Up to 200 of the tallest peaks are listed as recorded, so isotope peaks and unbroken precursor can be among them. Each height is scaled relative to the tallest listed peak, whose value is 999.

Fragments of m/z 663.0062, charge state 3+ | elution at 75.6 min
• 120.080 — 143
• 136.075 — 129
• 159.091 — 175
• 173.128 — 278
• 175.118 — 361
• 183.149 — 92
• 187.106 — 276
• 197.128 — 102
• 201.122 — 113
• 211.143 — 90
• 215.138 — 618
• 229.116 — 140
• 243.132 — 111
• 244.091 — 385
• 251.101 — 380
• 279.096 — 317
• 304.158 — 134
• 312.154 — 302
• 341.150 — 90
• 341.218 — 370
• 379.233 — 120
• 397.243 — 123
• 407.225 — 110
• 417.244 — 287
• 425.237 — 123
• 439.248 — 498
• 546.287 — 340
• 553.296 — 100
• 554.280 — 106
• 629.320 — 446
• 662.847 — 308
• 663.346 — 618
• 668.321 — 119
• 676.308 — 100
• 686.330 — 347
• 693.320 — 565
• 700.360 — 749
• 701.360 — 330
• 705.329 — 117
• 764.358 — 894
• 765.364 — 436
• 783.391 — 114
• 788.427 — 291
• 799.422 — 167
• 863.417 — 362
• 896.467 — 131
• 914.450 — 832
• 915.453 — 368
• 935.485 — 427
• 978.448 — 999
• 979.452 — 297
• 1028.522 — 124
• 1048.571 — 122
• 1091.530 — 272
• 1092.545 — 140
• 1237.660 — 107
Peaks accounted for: 175.118 = y1 +R; 304.158 = y2 +E; 417.244 = y3 +L; 546.287 = y4 +E; 693.320 = y5 +M(ox); 764.358 = y6 +A; 863.417 = y7 +V; 978.448 = y8 +D; 1091.530 = y9 +L; 243.132 = b2 +EL; 686.330 = b6; 783.391 = b7 +P; 896.467 = b8 +L; 629.320 = y5-CH4SO; 700.360 = y6-CH4SO; 799.422 = y7-CH4SO; 914.450 = y8-CH4SO; 312.154 = b3-H2O; 425.237 = b4-H2O; 553.296 = b5-H2O; 554.280 = b5-NH3; 668.321 = b6-H2O; 215.138 = a2; 173.128 = internal-LS-CO; 183.149 = internal-PL-CO; 201.122 = internal-LS; 211.143 = internal-PL; 229.116 = internal-LD; 244.091 = internal-QD; 439.248 = internal-DPLL; 701.360 = y6-CH4SO isotope; 765.364 = y6 isotope; 915.453 = y8-CH4SO isotope; 979.452 = y8 isotope
Top candidate: ELSIQDPLLDVAM(ox)ELER (prob. 0.99)
Calculated mass: 1985.9980 Da | Explained intensity: 71% | Bond coverage: 12 of 16 | From protein: Citrate synthase (VC_2092, Q9KQA8) | Taxon: Vibrio cholerae | Measured neutral mass: 1985.997 Da

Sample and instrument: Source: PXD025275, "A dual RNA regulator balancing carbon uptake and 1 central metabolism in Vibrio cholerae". Sampled organism(s): Vibrio cholerae O1 biovar El Tor str. N16961. Sample details: material: cell lysate immunoprecipitate; genotype: wild type with SPA-tagged vcdP over-expression plasmid; treatment: anti-FLAG pull-down; medium: LB; time: mid-log phase. enzyme=trypsin. The mass spectrometer used was Q Exactive Plus, with HCD as the fragmentation method.